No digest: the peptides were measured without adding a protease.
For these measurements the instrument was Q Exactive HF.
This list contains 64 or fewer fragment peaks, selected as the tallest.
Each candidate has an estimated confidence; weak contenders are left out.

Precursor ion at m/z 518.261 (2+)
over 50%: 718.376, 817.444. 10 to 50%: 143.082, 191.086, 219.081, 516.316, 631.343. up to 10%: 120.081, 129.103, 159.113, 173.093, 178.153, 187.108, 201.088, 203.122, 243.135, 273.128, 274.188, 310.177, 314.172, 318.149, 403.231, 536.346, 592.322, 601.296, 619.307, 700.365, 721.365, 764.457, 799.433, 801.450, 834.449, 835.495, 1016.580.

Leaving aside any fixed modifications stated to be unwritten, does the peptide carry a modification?
Nope.

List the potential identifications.
SMVSDIERV - secure, 99%

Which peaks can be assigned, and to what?
274.188 y2, 403.231 y3, 516.316 y4, 631.343 y5, 718.376 y6, 817.444 y7, 219.081 b2, 318.149 b3, 700.365 y6-H2O, 799.433 y7-H2O, 191.086 a2, 159.113 internal VS-CO, 187.108 internal VS, 243.135 internal IE

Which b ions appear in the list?
b2 and b3.

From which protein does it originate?
DNA-binding protein RFX6 (RFX6, Q8HWS3), residues 408 to 416.

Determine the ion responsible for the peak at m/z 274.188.
The ion at m/z 274.188 is y2, corresponding to the last 2 residues (RV), charge 1+.